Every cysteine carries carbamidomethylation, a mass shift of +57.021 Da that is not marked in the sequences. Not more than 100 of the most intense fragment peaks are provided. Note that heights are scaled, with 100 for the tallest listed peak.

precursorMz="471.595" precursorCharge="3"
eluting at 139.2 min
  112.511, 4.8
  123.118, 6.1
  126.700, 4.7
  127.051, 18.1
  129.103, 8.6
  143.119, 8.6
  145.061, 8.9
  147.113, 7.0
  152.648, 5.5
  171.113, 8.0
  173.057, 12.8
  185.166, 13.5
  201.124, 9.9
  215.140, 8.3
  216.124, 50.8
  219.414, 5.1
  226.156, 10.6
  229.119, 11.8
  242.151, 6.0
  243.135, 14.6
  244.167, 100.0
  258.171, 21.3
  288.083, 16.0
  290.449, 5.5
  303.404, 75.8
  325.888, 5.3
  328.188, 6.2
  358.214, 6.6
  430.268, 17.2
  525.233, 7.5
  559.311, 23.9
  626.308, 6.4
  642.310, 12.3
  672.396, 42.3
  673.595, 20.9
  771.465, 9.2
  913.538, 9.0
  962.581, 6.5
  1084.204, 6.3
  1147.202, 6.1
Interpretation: GDDLVAAVLESVPK (confidence 0.99)
Theoretical neutral mass: 1411.7559 Da
Bonds covered: 9 of 13
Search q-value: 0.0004
Protein match: MICOS complex subunit Mic60 (Mitofilin, P91928)
Residues the ladder does not order: G1-D2, L4-V5, S11-V12
What each peak is: 129.10 y1-H2O; 143.12 int VA-CO; 145.06 a2; 147.11 y1; 171.11 int VA; 173.06 b2; 201.12 int DL-CO; 215.14 int LE-CO; 226.16 y2-H2O; 229.12 int DL; 242.15 int VAA; 243.14 int LE; 244.17 y2; 288.08 b3; 328.19 y6-NH3^2; 430.27 y4; 559.31 y5; 642.31 b7; 672.40 y6; 771.47 y7; 913.54 y9

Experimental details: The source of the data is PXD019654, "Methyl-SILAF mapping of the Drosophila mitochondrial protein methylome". Source organism: Drosophila melanogaster. Proteolysis was carried out with trypsin. Precursor fragmentation: HCD.